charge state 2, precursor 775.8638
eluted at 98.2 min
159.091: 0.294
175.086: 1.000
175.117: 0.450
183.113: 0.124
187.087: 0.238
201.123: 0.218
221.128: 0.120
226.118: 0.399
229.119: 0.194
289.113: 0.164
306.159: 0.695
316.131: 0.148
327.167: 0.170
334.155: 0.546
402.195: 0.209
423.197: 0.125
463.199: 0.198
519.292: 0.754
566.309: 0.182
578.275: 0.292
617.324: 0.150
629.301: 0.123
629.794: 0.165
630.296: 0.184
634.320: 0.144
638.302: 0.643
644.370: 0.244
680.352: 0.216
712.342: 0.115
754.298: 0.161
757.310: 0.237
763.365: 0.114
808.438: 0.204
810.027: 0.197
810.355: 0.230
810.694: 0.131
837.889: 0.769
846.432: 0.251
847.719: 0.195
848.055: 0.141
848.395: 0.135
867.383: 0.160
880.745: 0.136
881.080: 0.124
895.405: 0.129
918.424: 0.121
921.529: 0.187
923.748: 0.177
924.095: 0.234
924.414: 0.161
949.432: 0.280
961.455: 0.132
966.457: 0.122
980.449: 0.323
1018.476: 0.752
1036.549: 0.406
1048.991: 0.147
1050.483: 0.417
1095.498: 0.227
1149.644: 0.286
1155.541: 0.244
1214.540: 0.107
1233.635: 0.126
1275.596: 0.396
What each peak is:
ion	m/z
y4	519.29
y5	634.32
y6	763.37
y7	949.43
y8	1050.48
y10	1275.60
y10++	638.30
y10-H2O++	629.30
y10-NH3++	629.79
imm W	159.09
y10-NH3++ isotope	630.30
Call: GAFPQTWEDPFQK (99%)
PTMs: none
Elemental formula: C73H99N17O21
Explained intensity: 21%
Neutral mass: 1549.713 Da
Cleavage: one end was not made by the enzyme
Order taken from the database: G1-F3, P4-Q5, P10-K13

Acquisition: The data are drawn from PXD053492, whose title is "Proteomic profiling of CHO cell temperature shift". The sample originates from Cricetulus griseus. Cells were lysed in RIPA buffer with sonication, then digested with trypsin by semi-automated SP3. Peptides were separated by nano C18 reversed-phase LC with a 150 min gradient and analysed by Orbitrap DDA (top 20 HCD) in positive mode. Sample details: strain: CHO-K1 (monoclonal antibody producing); material: cells; medium: SFM-II; treatment: 37 °C (no shift). Enzymatic digestion was performed using trypsin. Fragment spectra were generated by HCD and measured on Orbitrap Eclipse.